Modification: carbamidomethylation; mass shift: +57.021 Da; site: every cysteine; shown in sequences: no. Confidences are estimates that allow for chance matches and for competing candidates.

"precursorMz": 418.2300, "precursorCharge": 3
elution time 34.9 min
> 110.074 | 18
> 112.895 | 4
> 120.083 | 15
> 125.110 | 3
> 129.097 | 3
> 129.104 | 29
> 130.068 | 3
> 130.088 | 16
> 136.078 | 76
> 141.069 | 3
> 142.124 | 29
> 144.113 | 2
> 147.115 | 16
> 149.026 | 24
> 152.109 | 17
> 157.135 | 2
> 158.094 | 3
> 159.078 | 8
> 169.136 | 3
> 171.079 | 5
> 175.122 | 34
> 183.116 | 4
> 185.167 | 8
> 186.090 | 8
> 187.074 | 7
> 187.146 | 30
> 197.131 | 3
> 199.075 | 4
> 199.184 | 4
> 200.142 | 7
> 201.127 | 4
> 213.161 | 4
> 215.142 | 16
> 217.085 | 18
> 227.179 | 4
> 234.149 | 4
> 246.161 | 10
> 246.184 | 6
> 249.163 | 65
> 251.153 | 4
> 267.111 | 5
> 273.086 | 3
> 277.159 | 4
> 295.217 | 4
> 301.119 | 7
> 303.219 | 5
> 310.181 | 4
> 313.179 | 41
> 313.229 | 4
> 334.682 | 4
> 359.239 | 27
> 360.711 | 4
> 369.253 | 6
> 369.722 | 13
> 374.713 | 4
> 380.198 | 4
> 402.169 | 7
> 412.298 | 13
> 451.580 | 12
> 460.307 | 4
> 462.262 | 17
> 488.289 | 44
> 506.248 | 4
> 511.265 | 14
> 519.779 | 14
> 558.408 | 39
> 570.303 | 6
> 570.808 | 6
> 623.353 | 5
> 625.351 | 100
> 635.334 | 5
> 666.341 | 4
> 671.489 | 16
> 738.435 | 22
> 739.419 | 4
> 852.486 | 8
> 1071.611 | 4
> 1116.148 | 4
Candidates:
1) LTDANIHELAR 99%
Modified residues: none; Elemental formula: C53H89N17O18; Precursor mass error: +8.8 ppm; Intensity explained: 47%; Bond coverage: 9 of 10; Species: Homo sapiens; Residues whose order the peaks leave open: E8-L9
Peak annotations: 110.074 immonium H, 158.094 y1-NH3+, 159.078 DA-CO internal, 175.122 y1+, 186.090 AN internal, 187.074 DA internal, 187.146 a2+, 197.131 b2-H2O+, 199.075 TD-H2O internal, 215.142 b2+, 217.085 TD internal, 246.161 y2+, 251.153 IH internal, 267.111 HE internal, 301.119 DAN internal, 313.179 y5++, 369.722 y6++, 380.198 IHE internal, 402.169 TDAN internal, 462.262 y8++, 488.289 y4+, 511.265 y9-NH3++, 519.779 y9++, 570.303 y10++, 570.808 y10++ 13C, 625.351 y5+, 738.435 y6+, 852.486 y7+

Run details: The sample was taken from Homo sapiens. The technique used to fragment the peptides was HCD.